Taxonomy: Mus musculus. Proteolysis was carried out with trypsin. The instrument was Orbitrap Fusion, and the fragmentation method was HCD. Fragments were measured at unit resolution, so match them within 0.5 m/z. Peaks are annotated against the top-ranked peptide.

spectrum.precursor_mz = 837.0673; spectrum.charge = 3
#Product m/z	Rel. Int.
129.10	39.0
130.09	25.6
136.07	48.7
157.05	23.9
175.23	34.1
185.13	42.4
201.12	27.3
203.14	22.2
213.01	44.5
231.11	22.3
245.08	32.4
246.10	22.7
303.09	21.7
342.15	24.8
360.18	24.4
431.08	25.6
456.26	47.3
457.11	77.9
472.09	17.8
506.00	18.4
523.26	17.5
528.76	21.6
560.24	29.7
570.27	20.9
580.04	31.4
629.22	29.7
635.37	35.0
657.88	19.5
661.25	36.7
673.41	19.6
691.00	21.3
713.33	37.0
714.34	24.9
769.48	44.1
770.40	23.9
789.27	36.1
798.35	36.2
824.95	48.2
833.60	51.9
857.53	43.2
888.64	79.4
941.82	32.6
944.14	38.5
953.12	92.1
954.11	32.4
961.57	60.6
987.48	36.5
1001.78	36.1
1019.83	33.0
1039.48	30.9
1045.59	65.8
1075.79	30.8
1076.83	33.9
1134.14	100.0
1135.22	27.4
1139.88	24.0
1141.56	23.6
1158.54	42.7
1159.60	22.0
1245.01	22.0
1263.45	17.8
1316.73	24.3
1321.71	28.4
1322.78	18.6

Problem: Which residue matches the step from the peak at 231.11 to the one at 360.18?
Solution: The separation is 129.07, consistent with glutamate (E) at residue mass 129.04.

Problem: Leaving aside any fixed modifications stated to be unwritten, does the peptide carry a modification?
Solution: No reportable modification.

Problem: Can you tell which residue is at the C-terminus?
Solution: R, arginine.

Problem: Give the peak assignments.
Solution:
136.07 → immonium Y
157.05 → y1-H2O
175.23 → y1
203.14 → a2
231.11 → b2
303.09 → y2
342.15 → b3-H2O
360.18 → b3
431.08 → y3
523.26 → y8++
560.24 → y4
570.27 → b5-H2O
580.04 → y9++
661.25 → y10++
673.41 → y5
769.48 → y12++
833.60 → y13++
961.57 → y15++
1045.59 → y8
1075.79 → y17++
1139.88 → y18++
1141.56 → y9-NH3
1158.54 → y9
1159.60 → y9 M+1
1321.71 → y10
1322.78 → y10 M+1

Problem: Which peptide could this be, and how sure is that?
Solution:
1) ETEDLQQQCLYLNEEIEKQR - 99%

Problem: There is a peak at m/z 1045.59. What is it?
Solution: m/z 1045.59 is identified as y8, representing the last 8 residues (NEEIEKQR), charge 1+.

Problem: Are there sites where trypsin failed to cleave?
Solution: 1, located after K18.

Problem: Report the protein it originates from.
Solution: A-kinase anchor protein 9 (Akap9, Q70FJ1), residues 807 to 826.